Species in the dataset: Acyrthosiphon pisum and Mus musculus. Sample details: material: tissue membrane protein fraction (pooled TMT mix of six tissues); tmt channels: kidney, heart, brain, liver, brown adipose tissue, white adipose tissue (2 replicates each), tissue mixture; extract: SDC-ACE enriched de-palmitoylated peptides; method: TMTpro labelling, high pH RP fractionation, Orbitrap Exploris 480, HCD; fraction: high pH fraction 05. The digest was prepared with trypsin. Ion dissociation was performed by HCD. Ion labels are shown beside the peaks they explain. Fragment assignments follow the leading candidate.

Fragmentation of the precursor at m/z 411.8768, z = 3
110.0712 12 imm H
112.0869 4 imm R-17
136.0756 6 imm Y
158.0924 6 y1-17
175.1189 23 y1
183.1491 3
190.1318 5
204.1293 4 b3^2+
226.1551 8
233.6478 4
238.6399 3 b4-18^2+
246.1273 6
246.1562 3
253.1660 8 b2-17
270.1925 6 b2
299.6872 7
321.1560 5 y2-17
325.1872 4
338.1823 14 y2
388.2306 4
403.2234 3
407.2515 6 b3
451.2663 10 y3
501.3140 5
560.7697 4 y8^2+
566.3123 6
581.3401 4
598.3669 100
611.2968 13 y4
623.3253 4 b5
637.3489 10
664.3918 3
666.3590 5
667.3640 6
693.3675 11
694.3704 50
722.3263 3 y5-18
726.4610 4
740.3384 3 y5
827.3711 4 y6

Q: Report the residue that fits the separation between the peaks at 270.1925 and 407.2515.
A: The difference is 137.0590, which corresponds to histidine (H), residue mass 137.0589.

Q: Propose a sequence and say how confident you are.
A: IRHSEC(cam)IYR
Probability: 0.99
Could also be: none in contention